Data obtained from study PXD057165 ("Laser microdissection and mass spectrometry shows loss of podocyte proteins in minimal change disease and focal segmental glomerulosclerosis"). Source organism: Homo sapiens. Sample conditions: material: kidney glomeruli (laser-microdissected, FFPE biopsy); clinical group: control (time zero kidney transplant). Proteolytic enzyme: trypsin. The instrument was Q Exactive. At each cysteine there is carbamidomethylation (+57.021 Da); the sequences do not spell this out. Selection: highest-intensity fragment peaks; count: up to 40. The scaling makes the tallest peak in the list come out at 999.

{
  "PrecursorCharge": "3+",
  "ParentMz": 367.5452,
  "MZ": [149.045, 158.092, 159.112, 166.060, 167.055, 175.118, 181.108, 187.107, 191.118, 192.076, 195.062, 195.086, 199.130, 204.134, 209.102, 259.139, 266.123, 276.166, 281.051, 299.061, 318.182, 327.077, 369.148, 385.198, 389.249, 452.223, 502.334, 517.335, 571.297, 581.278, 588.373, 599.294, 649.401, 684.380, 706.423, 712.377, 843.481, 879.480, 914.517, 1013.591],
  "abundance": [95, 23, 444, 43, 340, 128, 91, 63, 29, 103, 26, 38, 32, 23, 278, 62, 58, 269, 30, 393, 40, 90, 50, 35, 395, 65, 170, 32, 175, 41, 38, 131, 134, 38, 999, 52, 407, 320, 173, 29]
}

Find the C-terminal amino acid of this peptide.
Arginine, R.

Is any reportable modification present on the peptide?
None to report.

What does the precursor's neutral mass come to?
Neutral mass = 3 × (m/z − 1.00728) = 1099.614 Da.

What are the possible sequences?
HFSQVIITR
Chance of being right: 99%

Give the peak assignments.
y1-NH3 (158.092) | y1 (175.118) | y2-NH3 (259.139) | y2 (276.166) | y3 (389.249) | y4 (502.334) | a5 (571.297) | b5-H2O (581.278) | b5 (599.294) | a6 (684.380) | b6 (712.377)